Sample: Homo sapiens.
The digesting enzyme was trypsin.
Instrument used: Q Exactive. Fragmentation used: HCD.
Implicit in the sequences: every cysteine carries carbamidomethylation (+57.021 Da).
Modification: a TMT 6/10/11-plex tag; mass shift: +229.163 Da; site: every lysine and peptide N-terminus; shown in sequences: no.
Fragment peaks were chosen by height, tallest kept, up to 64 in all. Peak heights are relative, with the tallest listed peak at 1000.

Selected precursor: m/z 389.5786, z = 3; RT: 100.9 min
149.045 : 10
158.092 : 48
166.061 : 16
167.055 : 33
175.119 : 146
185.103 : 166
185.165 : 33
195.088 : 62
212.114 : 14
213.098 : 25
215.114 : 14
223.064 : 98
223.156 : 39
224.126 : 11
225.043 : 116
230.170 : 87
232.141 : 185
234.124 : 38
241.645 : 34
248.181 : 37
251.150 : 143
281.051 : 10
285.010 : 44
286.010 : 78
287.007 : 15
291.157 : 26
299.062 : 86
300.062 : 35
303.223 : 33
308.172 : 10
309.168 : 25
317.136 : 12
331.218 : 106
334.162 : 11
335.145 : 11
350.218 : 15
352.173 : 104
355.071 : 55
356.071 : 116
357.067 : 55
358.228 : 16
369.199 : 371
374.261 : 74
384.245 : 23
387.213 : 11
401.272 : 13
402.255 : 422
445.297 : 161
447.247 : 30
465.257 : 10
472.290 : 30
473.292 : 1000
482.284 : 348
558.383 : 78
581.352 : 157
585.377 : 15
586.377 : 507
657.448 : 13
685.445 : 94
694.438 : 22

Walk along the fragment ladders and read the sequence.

The precursor sits at m/z 389.5786 with charge 3+, so the neutral mass is 1165.714 Da.

Start at 19.018 (water plus a proton) and follow the y series from the C-terminus:
y1 175.119: +156.101 = R
y2 232.141: +57.022 = G
y3 369.199: +137.058 = H
y4 482.284: +113.085 = L/I
y5 581.352: +99.068 = V
y6 694.438: +113.086 = L/I
Taking the last y ion from MH+ leaves 472.28 = a gap, perhaps G + W, or R + S, after taking off the terminal +229.16

b series from the N-terminal end, starting value H+ (1.007):
b1 331.218: +330.211 = T with the terminal +229.16
b2 402.255: +71.037 = A
b3 473.292: +71.037 = A
b4 586.377: +113.085 = L/I
b5 685.445: +99.068 = V

TAALVLHGR is the matched peptide, and its calculated mass is 1165.713 Da. Note that the steps do not separate L from I.

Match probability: 99%
Peak assignments: 175.119 is y1 | 232.141 is y2 | 369.199 is y3 | 185.103 is y3++ | 482.284 is y4 | 241.645 is y4++ | 581.352 is y5 | 694.438 is y6 | 331.218 is b1 | 402.255 is b2 | 473.292 is b3 | 586.377 is b4 | 685.445 is b5 | 158.092 is y1-NH3 | 215.114 is y2-NH3 | 352.173 is y3-NH3 | 465.257 is y4-NH3 | 384.245 is b2-H2O | 303.223 is a1 | 374.261 is a2 | 445.297 is a3 | 558.383 is a4 | 657.448 is a5 | 195.088 is int. HG | 223.156 is int. LH-CO | 251.150 is int. LH | 308.172 is int. LHG | 350.218 is int. VLH | 230.170 is intact tag